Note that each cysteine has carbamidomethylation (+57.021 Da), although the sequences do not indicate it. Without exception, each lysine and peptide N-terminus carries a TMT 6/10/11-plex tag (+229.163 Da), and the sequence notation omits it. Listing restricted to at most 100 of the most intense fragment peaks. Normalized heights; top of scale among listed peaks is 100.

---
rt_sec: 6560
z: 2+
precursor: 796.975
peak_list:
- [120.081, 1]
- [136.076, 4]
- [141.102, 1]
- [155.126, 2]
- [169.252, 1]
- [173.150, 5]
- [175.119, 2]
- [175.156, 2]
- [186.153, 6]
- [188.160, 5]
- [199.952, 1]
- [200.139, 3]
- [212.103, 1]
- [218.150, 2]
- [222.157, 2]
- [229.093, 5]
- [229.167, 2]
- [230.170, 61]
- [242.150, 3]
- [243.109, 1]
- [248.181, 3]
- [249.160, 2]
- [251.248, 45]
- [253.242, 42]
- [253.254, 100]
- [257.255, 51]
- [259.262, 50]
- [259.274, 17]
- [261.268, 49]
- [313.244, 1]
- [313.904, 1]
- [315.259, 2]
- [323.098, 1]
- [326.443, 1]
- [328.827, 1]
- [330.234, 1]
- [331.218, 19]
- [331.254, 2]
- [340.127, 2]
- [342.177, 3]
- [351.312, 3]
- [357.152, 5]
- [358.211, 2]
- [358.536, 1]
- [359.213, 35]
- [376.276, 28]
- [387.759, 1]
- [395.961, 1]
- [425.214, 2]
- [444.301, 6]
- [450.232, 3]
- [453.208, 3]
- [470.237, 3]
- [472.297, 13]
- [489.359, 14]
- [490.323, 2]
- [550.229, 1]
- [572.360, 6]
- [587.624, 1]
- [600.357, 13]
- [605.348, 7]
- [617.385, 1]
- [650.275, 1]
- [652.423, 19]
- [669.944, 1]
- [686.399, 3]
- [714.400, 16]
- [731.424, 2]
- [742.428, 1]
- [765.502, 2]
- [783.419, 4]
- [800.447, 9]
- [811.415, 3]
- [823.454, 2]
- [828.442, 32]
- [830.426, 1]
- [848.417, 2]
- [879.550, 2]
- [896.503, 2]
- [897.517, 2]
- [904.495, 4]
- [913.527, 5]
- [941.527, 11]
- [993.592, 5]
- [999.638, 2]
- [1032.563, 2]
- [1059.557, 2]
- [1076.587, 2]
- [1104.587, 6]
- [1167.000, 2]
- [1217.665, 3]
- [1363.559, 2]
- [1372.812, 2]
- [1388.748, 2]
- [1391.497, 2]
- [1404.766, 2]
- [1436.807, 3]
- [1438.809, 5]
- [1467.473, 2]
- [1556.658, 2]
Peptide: ELQNNIYIK [high]
Matched intensity: 40%
Bonds covered: 8 of 8
Protein match: 26S proteasome non-ATPase regulatory subunit 8 (MGAL_10B056251, A0A8B6CYZ6)
Protein positions: 135-143
Taxon: Mytilus galloprovincialis
Neutral mass: 1591.935 Da
Residues the ladder does not order: none
Annotated peaks:
imm. Y: 136.076
intact tag: 230.170
a1+: 331.218
int(NNI): 342.177
int(QNN): 357.152
b1+: 359.213
y1+: 376.276
a2+: 444.301
int(LQNN): 470.237
b2+: 472.297
y2+: 489.359
a3+: 572.360
b3+: 600.357
y3+: 652.423
a4+: 686.399
b4+: 714.400
y4+: 765.502
a5+: 800.447
b5-NH3+: 811.415
b5+: 828.442
y5+: 879.550
a6+: 913.527
b6+: 941.527
y6+: 993.592
a7+: 1076.587
b7+: 1104.587
b8+: 1217.665

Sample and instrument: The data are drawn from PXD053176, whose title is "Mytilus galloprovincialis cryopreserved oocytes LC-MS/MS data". Species: Mytilus galloprovincialis. The sample: material: oocytes; multiplexed conditions: seawater control, DMSO 1.5 M, ethylene glycol 1.5 M, each cryoprotectant with flash freezing or monitored slow freezing; fraction: 4. The protease used was trypsin. The data come from LTQ Orbitrap Elite.